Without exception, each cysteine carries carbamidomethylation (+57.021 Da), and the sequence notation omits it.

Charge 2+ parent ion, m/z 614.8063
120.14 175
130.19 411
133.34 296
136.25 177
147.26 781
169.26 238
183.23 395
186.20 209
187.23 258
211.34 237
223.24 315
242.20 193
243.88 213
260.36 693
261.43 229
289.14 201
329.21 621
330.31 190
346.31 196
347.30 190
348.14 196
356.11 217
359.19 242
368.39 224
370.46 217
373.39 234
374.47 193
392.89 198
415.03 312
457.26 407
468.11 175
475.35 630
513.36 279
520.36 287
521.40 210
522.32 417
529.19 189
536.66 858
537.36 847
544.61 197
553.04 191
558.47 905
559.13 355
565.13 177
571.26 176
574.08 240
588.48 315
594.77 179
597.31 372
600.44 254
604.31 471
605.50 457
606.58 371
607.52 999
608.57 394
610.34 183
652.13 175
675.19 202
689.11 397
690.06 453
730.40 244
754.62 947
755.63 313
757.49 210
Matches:
* EGCQFSFLLK (0.99)
Elemental formula: C56H85N13O16S; Monoisotopic mass: 1227.5958 Da; Cleavages seen: 7 of 9; Observed mass: 1227.598 Da
Identified fragments: y5 = 607.52, y6 = 754.62, y1 = 147.26, y2 = 260.36, b4 = 475.35, b3-H2O = 329.21, b5-H2O = 604.31, b4-H2O = 457.26, y5 iso1 = 608.57, y6 iso1 = 755.63, y4 = 520.36, b2 = 187.23, b2-H2O = 169.26, y3 = 373.39, immonium F = 120.14

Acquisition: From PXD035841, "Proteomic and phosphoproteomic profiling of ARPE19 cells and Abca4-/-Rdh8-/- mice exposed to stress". The study covers Homo sapiens and Mus musculus. Experimental condition: genotype: Abca4-/-Rdh8-/- double knockout; material: retina. Cleaved with trypsin. Spectra from Orbitrap Fusion Lumos, fragmentation method HCD. Fragment masses are of low resolution, good to about 0.5 m/z.